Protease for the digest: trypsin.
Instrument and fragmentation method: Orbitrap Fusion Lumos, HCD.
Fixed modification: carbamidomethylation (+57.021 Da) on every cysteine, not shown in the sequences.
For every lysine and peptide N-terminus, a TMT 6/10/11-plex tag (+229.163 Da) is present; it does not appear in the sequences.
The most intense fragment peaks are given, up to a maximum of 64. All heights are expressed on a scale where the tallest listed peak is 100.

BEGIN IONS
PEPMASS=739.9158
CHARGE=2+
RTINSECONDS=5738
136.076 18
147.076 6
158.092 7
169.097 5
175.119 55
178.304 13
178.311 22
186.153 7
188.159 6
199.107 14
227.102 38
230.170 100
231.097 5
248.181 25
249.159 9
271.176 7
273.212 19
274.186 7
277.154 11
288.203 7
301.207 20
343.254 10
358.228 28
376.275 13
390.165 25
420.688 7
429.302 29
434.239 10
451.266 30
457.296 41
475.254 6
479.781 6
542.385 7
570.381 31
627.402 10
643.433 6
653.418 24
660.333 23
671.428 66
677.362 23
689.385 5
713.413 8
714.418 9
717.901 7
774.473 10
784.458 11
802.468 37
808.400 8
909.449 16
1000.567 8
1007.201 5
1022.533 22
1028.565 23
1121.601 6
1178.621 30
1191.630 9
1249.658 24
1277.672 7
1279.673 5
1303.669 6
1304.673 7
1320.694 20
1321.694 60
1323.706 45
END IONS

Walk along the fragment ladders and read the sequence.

The neutral mass of the precursor (m/z 739.9158, 2+) is 1477.817 Da.

y ladder as read from the C-terminus, with water plus a proton (19.018) as the base:
y1 175.119: +156.101 = R
y2 288.203: +113.084 = L/I
y3 451.266: +163.063 = Y
y5 677.362: +226.096 = a gap that could be E + P
y6 808.400: +131.038 = M
y7 909.449: +101.049 = T
y8 1022.533: +113.084 = L/I
y9 1121.601: +99.068 = V
y10 1178.621: +57.020 = G
The gap from the last y ion to the whole peptide (MH+) is 300.20, which corresponds to A with the terminal +229.16

With a proton (1.007) as the starting point, the b ladder from the N-terminus reads:
b1 301.207: +300.200 = A with the terminal +229.16
b2 358.228: +57.021 = G
b3 457.296: +99.068 = V
b4 570.381: +113.085 = L/I
b5 671.428: +101.047 = T
b6 802.468: +131.040 = M
b8 1028.565: +226.097 = a gap that could be E + P
b9 1191.630: +163.065 = Y
Gap from the last b ion to MH+ - H2O: 269.18 = a gap that could be L/I + R

These singly charged ions give only part of the sequence: AGVLTM[226.097]YLR. Each L may be isoleucine.

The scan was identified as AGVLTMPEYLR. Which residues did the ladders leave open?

Gap 226.097 -> PE (226.095)
Its calculated mass is 1477.817 Da, and the precursor gives 1477.817.

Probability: 0.99
Fragment annotation: 230.170 whole tag; 671.428 b5; 175.119 y1; 457.296 b3; 227.102 internal-PE; 802.468 b6; 570.381 b4; 1178.621 y10; 451.266 y3; 429.302 a3; 358.228 b2; 390.165 internal-PEY; 653.418 b5-H2O; 677.362 y5; 660.333 y5-NH3; 1028.565 b8; 1022.533 y8; 301.207 b1; 273.212 a1; 136.076 Imm-Y; 909.449 y7; 199.107 internal-PE-CO; 277.154 internal-YL; 784.458 b6-H2O; 774.473 a6; 434.239 y3-NH3; 249.159 internal-YL-CO; 1191.630 b9; 1000.567 a8; 808.400 y6; 271.176 y2-NH3; 288.203 y2; 158.092 y1-NH3; 542.385 a4; 1121.601 y9; 643.433 a5